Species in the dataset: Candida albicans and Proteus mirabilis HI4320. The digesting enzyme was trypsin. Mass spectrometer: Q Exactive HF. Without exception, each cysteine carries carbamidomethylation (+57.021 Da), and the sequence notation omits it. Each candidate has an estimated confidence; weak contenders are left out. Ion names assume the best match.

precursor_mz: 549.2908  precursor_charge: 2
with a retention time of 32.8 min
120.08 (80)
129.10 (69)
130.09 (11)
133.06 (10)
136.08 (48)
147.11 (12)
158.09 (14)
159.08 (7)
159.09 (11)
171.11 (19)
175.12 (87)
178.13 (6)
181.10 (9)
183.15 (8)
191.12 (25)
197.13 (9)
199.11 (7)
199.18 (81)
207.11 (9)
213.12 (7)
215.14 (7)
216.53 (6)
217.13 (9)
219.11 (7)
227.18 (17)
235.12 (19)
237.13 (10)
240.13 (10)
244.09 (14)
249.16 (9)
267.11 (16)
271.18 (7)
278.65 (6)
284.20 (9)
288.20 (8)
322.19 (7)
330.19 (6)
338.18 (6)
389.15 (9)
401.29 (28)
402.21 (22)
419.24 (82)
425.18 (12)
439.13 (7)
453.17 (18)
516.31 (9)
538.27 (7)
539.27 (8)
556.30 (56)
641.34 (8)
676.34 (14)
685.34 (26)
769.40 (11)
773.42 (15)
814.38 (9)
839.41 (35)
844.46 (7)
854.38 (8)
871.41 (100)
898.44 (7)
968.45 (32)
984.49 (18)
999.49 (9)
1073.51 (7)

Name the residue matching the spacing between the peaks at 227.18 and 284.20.
Measured gap 57.02 versus residue mass 57.02: a match to glycine (G).

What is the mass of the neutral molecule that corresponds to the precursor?
By the relation M = (m/z − 1.00728) × 2, M is 1096.567 Da.

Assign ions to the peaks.
175.12 → y1
322.19 → y2
419.24 → y3
556.30 → y4
278.65 → y4++
685.34 → y5
814.38 → y6
871.41 → y7
984.49 → y8
227.18 → b2
284.20 → b3
158.09 → y1-NH3
402.21 → y3-NH3
539.27 → y4-NH3
854.38 → y7-NH3
199.18 → a2
171.11 → int. LG
235.12 → int. HP
453.17 → int. GEEH
120.08 → imm F

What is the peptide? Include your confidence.
LLGEEHPFR
Conf.: secure, 99%
Other contenders: none
Further peaks fit a co-eluting peptide: KEYCDLLR (2+, m/z 548.78): y2 288.20, y3 401.29, y4 516.31, y5 676.34, y6 839.41, y7 968.45